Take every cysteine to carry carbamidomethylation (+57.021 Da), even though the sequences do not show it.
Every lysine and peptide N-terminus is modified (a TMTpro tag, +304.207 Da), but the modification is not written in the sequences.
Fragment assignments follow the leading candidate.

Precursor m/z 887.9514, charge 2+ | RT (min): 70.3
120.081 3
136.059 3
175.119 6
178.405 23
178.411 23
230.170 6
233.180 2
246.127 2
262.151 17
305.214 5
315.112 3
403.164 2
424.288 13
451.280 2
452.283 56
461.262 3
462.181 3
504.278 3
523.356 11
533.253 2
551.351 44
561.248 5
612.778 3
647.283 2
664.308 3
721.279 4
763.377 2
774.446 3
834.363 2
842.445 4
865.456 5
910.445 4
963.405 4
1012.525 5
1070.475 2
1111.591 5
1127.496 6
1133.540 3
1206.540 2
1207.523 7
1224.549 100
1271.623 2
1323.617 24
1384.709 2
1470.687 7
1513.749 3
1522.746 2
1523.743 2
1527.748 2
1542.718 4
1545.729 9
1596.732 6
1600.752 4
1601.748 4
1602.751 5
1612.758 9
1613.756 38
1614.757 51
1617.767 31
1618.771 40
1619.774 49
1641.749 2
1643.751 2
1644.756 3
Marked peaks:
y(1) 175.12
y(2) 262.15
y(4) 504.28
y(5) 664.31
y(6) 763.38
y(7) 910.45
y(8) 1070.48
y(9) 1127.50
y(10) 1224.55
y(10)++ 612.78
y(11) 1323.62
b(1) 452.28
b(2) 551.35
b(5) 865.46
b(6) 1012.53
b(7) 1111.59
b(8) 1271.62
b(9) 1384.71
b(10) 1513.75
y(5)-NH3 647.28
y(10)-H2O 1206.54
y(10)-NH3 1207.52
a(1) 424.29
a(2) 523.36
int. PGC 315.11
int. CLE 403.16
int. PGCF 462.18
int. PGCFV 561.25
int. PGCFVC 721.28
imm. F 120.08
whole tag 305.21
Peptide call: FVPGCFVCLESR
Reliability: confident, 99%
Modified residues: only the fixed ones; Calculated mass: 1773.8867 Da; Mass error: +0.9 ppm; Explained intensity: 50%; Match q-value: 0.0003; Precursor neutral mass: 1773.888 Da

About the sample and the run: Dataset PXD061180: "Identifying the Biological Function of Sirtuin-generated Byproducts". The sample analysed here came from Homo sapiens. Sample conditions: strain: HCT116; material: cell lysate; extract: soluble fraction after 48-58 °C heat gradient; multiplexed treatments: water control, O-acetyl-ADP-ribose, ADP-ribose, nicotinamide, NAD, AMP (1 mM each). Digest: trypsin. Instrument = Orbitrap Fusion Lumos; fragmentation = HCD.